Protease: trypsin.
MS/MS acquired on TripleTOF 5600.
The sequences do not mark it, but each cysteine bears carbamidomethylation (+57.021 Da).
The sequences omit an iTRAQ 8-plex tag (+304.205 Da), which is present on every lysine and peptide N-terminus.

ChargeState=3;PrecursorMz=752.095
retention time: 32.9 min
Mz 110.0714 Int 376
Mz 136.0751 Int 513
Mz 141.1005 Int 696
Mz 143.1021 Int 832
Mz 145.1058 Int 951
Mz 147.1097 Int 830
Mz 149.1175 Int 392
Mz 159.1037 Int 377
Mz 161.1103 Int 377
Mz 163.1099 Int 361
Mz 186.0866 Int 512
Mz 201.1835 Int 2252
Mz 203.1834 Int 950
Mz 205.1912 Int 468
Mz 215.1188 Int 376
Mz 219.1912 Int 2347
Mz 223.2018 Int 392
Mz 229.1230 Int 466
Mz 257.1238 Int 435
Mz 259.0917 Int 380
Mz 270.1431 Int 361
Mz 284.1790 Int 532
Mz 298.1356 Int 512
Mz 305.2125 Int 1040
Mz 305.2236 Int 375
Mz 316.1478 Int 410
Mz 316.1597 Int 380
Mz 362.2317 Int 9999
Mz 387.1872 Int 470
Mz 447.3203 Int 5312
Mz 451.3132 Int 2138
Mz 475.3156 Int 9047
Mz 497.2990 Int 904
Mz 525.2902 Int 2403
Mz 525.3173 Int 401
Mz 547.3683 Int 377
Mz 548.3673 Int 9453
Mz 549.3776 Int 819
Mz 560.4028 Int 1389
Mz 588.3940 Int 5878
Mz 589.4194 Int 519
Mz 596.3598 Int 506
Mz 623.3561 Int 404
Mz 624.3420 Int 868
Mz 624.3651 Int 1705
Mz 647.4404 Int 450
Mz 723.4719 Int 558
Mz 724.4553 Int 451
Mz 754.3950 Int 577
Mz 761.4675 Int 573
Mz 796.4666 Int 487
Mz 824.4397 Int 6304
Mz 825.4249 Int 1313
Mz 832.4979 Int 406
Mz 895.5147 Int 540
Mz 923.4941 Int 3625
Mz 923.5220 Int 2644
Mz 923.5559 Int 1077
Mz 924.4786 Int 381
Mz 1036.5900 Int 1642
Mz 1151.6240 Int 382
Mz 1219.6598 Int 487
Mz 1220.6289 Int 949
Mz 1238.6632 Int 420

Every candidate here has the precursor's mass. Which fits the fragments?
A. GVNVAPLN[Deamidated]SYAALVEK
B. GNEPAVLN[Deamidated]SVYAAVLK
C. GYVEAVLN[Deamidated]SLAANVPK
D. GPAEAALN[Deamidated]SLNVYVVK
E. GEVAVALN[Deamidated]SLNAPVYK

The answer is C, GYVEAVLN[Deamidated]SLAANVPK.

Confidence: high, 90%
Also possible: GYVEAVLNSLAANVPK with an M+1 precursor [very low, 5%]
Peak labels (top candidate): {"451.3132": "y_1", "548.3673": "y_2", "647.4404": "y_3", "761.4675": "y_4", "832.4979": "y_5", "362.2317": "b_1", "525.2902": "b_2", "624.3651": "b_3", "824.4397": "b_5", "923.5220": "b_6", "1036.5900": "b_7", "1151.6240": "b_8", "1238.6632": "b_9", "1220.6289": "b_9-H2O", "497.2990": "a_2", "596.3598": "a_3", "895.5147": "a_6", "186.0866": "int. AN", "257.1238": "int. AAN", "298.1356": "int. LN[Deamidated]S-H2O", "316.1478": "int. LN[Deamidated]S", "387.1872": "int. N[Deamidated]SLA", "136.0751": "imm(Y)", "305.2125": "intact tag"}